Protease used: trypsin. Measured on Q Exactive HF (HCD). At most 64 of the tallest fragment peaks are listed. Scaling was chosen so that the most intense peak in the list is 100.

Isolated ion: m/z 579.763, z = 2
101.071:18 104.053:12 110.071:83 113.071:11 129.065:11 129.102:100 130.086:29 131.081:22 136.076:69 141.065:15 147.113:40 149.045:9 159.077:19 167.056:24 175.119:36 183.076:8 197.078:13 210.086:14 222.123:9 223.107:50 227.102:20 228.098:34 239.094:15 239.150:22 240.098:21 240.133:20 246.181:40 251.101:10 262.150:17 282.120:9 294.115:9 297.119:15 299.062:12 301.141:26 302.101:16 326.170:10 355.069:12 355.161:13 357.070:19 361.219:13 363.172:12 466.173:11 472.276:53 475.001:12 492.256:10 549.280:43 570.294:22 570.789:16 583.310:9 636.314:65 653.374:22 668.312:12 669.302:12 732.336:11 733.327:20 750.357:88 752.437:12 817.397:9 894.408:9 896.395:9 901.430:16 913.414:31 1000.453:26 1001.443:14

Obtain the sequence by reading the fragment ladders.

Precursor: m/z 579.763; charge: 2+; neutral mass: 1157.511 Da.

Beginning at water plus a proton (19.018), read the y ions from the C-terminus:
y1 175.119: +156.101 = R
y2 262.150: +87.031 = S
y3 361.219: +99.069 = V
y4 492.256: +131.037 = M
y5 549.280: +57.024 = G
y6 636.314: +87.034 = S
y7 750.357: +114.043 = N
y8 913.414: +163.057 = Y
y9 1000.453: +87.039 = S
Step from the final y ion to the whole peptide (MH+): 158.07 = a gap that fits A + S, or G + T (order open)

Putting the steps together: <158.07>SYNSGMVSR. This is not a full sequence.

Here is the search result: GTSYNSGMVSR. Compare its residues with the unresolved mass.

- GT: calculated 158.069, observed 158.07
The peptide's calculated mass is 1157.514 Da.

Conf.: secure, 99%
Peaks accounted for:
immonium M	104.053
a2	131.081
immonium Y	136.076
b2-18	141.065
b2	159.077
y1	175.119
b3-18	228.098
y2	262.150
y3	361.219
y4	492.256
y5	549.280
y6	636.314
y7-18	732.336
y7-17	733.327
y7	750.357
y8-17	896.395
y8	913.414
y9	1000.453